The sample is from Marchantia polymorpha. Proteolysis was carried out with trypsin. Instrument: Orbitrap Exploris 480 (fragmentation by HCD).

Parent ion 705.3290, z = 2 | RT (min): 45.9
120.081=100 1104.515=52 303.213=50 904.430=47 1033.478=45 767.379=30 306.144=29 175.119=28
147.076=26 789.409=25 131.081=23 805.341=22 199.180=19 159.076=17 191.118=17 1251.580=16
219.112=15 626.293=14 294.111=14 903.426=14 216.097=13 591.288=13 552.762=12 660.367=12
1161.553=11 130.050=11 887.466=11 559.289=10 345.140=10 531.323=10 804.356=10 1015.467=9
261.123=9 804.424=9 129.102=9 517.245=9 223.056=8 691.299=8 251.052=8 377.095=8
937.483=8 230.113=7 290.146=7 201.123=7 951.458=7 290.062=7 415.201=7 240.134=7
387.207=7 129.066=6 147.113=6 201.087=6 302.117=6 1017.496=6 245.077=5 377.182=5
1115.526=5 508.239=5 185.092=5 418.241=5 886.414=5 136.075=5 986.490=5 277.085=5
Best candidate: SAFAEDEELDKR
Reliability: very strong, 99%
Could also be: n/a
Molecular formula: C59H92N16O24
Calculated mass: 1408.6470 Da
Precursor error: -2.5 ppm
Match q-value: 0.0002
Precursor neutral mass: 1408.643 Da
Order not fixed by the main ion series: S1-A2
Marked peaks: 120.081: immonium F; 131.081: a2; 159.076: b2; 175.119: y1; 191.118: internal AF-CO; 201.087: internal AE; 219.112: internal AF; 245.077: internal ED; 303.213: y2; 306.144: b3; 377.182: b4; 418.241: y3; 508.239: y8-H2O(2+); 517.245: y8(2+); 531.323: y4; 552.762: y9(2+); 626.293: y10(2+); 660.367: y5; 789.409: y6; 904.430: y7; 1015.467: y8-H2O; 1033.478: y8; 1104.515: y9; 1251.580: y10